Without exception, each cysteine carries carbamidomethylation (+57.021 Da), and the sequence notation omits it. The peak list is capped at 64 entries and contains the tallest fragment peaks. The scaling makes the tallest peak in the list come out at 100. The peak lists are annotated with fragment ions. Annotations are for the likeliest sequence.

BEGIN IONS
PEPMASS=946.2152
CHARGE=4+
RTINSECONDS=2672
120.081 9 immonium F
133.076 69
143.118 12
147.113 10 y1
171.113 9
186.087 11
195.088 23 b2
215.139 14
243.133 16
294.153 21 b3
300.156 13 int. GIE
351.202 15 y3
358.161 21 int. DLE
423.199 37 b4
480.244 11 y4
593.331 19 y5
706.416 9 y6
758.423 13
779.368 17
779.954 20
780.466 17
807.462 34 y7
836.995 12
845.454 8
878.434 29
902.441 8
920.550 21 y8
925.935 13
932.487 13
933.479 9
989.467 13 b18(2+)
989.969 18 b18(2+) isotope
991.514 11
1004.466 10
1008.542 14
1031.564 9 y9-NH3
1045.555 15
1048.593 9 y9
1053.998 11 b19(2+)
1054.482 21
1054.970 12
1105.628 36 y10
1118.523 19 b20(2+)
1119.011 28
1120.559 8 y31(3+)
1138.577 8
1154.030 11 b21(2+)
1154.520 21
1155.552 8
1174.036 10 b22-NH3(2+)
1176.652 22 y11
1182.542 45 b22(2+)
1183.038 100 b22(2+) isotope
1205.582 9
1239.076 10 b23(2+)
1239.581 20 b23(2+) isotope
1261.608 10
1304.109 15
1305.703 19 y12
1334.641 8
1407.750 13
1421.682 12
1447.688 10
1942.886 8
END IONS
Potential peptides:
#1 GHVEPGEDDLETALRETQEEAGIEAGQLTIIEGFK 99%
Modified residues: none; Formula: C162H257N43O61; Monoisotopic mass: 3780.8330 Da; Mass error: -0.3 ppm; Intensity explained: 54%; Source protein: Bis(5'-nucleosyl)-tetraphosphatase [asymmetrical] (NUDT2, P50583); Species: Homo sapiens; Measured neutral mass: 3780.832 Da; Stretches of unproven order: G1-H2, P5-Q18, G33-F34

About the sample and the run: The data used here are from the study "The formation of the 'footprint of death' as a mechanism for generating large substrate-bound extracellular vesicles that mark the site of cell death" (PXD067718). Species sampled: Homo sapiens. The study describes a substrate-bound membranous 'footprint of death' (FOOD) left by retracting apoptotic cells, which vesicularises into large extracellular vesicles. Label-free proteomics compared proteins in FOOD enriched in situ from A431 cells after apoptosis induction with proteins in apoptotic cells. Each sample was separated by gel electrophoresis into 10 bands analysed separately. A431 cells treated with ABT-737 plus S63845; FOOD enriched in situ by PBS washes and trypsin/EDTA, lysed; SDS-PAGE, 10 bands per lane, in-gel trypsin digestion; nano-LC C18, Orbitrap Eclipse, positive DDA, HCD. Conditions of this sample: strain: A431; treatment: BH3-mimetic cocktail (ABT-737 plus S63845); dose: 2.5 µM ABT-737, 0.5 µM S63845. Digest: trypsin. The measurements used Orbitrap Eclipse as the mass spectrometer and HCD for fragmentation.